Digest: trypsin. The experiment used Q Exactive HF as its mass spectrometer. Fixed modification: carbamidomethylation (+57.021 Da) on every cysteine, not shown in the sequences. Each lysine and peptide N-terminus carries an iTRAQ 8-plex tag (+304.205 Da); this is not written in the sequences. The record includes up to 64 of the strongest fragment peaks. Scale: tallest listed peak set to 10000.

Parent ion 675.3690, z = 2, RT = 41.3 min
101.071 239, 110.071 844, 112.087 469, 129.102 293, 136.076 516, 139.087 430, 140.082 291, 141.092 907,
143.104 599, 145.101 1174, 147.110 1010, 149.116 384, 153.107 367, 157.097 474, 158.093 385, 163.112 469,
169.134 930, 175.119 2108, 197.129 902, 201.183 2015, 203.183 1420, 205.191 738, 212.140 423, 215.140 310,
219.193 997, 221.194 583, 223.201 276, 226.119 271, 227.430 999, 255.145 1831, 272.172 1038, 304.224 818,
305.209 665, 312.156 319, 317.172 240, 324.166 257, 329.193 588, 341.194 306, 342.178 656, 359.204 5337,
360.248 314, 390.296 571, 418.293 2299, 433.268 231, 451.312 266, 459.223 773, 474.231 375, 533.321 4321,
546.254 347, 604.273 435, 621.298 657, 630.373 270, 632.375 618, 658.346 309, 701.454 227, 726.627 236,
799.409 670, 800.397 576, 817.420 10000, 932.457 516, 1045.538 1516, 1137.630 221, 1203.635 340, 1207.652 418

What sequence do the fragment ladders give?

The uncharged mass of the precursor at m/z 675.3690 (2+) is 1348.723 Da.

We read the y series from the C-terminus, starting from water plus a proton (19.018):
y1 175.119: +156.101 = R
y2 272.172: +97.053 = P
y3 359.204: +87.032 = S
y4 474.231: +115.027 = D
y5 621.298: +147.067 = F
y7 817.420: +196.122 = tentatively P + V, order unknown
y8 932.457: +115.037 = D
Step from the last y ion to MH+: 417.27 = L/I with the terminal +304.21

b-ion series, N-terminus onward, starting at 1.007 (a proton):
b1 418.293: +417.286 = L/I with the terminal +304.21
b2 533.321: +115.028 = D
b3 630.373: +97.052 = P

The complement of y 621.298 lies 99.07 from b 630.373: V

Record: peptide LDPVFDSPR, matched; mass 1348.729 Da, calculated. The masses do not tell L from I, so that choice is not read from the ladders.

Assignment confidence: 99%
Peak annotations:
  112.09 immonium R-17
  158.09 y1-17
  169.13 int PV-28
  175.12 y1
  197.13 int PV
  255.15 y2-17
  272.17 y2
  312.16 int DPV
  341.19 y3-18
  342.18 y3-17
  359.20 y3
  390.30 a1
  418.29 b1
  459.22 int DPVF
  474.23 y4
  533.32 b2
  546.25 int PVFDS
  604.27 y5-17
  621.30 y5
  630.37 b3
  799.41 y7-18
  800.40 y7-17
  817.42 y7
  932.46 y8